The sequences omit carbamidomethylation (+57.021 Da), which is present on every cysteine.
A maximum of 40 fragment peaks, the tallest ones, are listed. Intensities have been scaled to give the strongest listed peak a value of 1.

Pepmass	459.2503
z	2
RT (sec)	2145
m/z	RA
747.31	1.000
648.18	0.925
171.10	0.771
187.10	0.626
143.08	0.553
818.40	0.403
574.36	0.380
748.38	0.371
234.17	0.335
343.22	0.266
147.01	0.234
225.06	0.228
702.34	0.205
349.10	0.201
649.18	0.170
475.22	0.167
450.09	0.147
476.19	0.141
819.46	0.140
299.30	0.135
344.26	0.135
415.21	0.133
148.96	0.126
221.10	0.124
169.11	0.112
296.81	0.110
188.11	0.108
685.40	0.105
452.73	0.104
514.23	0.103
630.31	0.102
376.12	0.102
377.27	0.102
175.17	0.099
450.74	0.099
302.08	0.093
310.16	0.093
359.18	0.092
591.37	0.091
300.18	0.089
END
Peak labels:
| m/z | ion |
|---|---|
| 147.01 | y1 |
| 234.17 | y2 |
| 349.10 | y3 |
| 591.37 | y5 |
| 648.18 | y6 |
| 747.31 | y7 |
| 818.40 | y8 |
| 171.10 | b2 |
| 143.08 | a2 |
| 450.09 | precursor-H2O^2 |
| 649.18 | y6 M+1 |
| 748.38 | y7 M+1 |
| 819.46 | y8 M+1 |
Call: VAVGLEDSK
Probability: 0.99
Competing matches: none found
Modifications: none | Chemical formula: C39H68N10O15 | Theoretical neutral mass: 916.4866 Da | Precursor mass error: -0.6 ppm | Share of listed intensity explained: 56% | Backbone bonds with an ion: 7 of 8 | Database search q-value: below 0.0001 | Species: Filifactor alocis | Measured neutral mass: 916.486 Da

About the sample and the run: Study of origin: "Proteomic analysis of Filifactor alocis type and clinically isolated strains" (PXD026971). Organism of origin: Filifactor alocis. Sample conditions: material: cells; medium: fastidious anaerobe agar; time: 3 days; extract: tryptic digest (PreOmics iST). Protein cleavage by trypsin. These are HCD spectra acquired on Orbitrap Fusion. Fragment tolerance: 0.5 m/z.